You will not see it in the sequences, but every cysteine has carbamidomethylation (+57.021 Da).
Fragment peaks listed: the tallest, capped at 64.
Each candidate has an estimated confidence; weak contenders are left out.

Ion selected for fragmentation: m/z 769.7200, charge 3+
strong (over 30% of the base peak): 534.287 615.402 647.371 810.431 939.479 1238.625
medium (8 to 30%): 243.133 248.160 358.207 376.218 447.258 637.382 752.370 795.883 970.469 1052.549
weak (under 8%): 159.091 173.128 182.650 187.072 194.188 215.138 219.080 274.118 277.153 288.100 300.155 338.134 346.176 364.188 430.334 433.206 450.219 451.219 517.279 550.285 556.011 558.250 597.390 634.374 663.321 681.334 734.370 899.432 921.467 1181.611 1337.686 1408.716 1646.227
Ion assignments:
* 248.160 = y2
* 376.218 = y3
* 447.258 = y4
* 534.287 = y5
* 647.371 = y6
* 810.431 = y7
* 939.479 = y8
* 1052.549 = y9
* 1181.611 = y10
* 1238.625 = y11
* 1337.686 = y12
* 1408.716 = y13
* 219.080 = b2
* 681.334 = b6
* 752.370 = b7
* 899.432 = b8
* 970.469 = b9
* 358.207 = y3-H2O
* 921.467 = y8-H2O
* 288.100 = b3-H2O
* 663.321 = b6-H2O
* 187.072 = GE internal
* 215.138 = EL-CO internal
* 243.133 = EL internal
* 277.153 = YL internal
* 300.155 = GEL internal
* 338.134 = SSY internal
* 346.176 = SYL-H2O internal
* 364.188 = SYL internal
* 451.219 = SSYL internal
Proposed peptide: MSSYLVAFAVGELEYISAQTK
Assignment confidence: 99%
Modifications: none
Error: -5.3 ppm
Intensity explained: 70%
Species: Caenorhabditis elegans
Neutral mass: 2306.138 Da
Stretches of unproven order: M1-S2, S3-V6, T20-K21

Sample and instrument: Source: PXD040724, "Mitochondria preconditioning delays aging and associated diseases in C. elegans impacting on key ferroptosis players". The sample originates from Caenorhabditis elegans. Recorded for this sample: material: whole worms; extract: tryptic digest of worm lysate. Enzyme: trypsin. Analysis was carried out on Q Exactive.